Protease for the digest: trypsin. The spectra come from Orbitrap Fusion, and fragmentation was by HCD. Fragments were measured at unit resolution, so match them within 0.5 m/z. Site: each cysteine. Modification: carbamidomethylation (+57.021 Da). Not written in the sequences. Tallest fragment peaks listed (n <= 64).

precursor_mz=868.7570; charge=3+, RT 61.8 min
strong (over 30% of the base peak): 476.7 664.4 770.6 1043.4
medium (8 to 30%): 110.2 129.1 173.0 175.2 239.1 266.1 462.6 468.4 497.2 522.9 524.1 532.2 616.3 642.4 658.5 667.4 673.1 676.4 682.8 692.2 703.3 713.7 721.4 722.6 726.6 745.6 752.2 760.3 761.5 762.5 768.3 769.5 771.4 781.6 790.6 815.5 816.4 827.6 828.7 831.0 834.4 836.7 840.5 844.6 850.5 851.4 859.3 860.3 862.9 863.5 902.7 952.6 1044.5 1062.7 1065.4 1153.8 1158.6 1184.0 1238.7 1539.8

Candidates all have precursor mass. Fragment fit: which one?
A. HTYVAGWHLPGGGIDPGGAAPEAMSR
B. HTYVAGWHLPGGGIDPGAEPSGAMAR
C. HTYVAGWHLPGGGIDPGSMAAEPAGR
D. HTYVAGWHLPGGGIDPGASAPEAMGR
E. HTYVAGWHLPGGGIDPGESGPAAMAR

HTYVAGWHLPGGGIDPGESGPAAMAR, labeled E.

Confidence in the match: probable, 90%
Marked peaks: y11 (1043.4), b8++ (476.7), y17++ (770.6), y11 M+1 (1044.5), y24++ (1184.0), imm(H) (110.2), b15++ (781.6), b13-H2O++ (658.5), b2 (239.1), y6 (616.3), y1 (175.2), parent-H2O+++ (862.9), b13++ (667.4), b7 (815.5), y8 (760.3), y17 (1539.8), y12 (1158.6), b9 (1065.4), b8 (952.6)